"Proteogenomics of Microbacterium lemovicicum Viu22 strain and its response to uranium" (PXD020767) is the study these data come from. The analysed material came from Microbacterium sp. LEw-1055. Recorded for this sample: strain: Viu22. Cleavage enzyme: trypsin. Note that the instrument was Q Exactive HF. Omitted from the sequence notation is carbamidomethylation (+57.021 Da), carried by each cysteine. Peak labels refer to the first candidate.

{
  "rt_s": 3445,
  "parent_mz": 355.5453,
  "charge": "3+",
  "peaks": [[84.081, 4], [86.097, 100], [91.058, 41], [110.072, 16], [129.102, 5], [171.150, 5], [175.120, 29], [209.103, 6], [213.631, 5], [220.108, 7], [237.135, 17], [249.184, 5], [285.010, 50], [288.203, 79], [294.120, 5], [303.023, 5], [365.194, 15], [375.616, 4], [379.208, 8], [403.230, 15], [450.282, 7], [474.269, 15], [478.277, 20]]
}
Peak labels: 175.120 -> y1 +R; 288.203 -> y2 +L; 403.230 -> y3 +D; 474.269 -> y4 +A; 237.135 -> b2 +VH; 365.194 -> b4 +AG; 478.277 -> b5 +L; 450.282 -> a5; 209.103 -> internal HA; 379.208 -> internal HAGL; 86.097 -> imm L/I; 110.072 -> imm H
Ranking:
1) VHAGLLADLR (prob. 0.99)
Modified residues: none
Theoretical neutral mass: 1063.6138 Da
Precursor mass error: +0.2 ppm
Bond coverage: 7 of 9
Neutral mass: 1063.614 Da
Order not shown by the fragments: V1-H2, A3-G4